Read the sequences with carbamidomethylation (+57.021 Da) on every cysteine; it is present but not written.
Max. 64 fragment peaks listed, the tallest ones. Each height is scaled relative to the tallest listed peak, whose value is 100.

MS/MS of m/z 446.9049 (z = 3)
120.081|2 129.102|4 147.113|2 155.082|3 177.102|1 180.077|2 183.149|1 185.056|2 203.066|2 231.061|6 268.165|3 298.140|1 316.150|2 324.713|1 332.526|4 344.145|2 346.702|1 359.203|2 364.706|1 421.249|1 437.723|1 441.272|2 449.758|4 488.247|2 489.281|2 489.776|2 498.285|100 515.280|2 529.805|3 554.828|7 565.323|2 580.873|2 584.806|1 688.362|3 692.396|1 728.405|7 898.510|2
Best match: DDIPGLPRSPSGK
Conf.: 99%
Could also be: none found
PTMs: none | Formula: C57H95N17O20 | Precursor mass error: -0.8 ppm
What each peak is: {"498.285": "y10++", "728.405": "y7", "554.828": "y11++", "231.061": "b2", "449.758": "y9++", "129.102": "y1-H2O", "332.526": "y10+++", "155.082": "PG internal", "268.165": "IPG internal", "203.066": "a2", "898.510": "y9", "489.281": "y10-H2O++", "489.776": "y10-NH3++", "344.145": "b3", "147.113": "y1", "316.150": "a3", "364.706": "y7++", "421.249": "y8++"}

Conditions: The sample: run type: standard. The peptide ions were fragmented by HCD. The sample consists of synthetic peptides.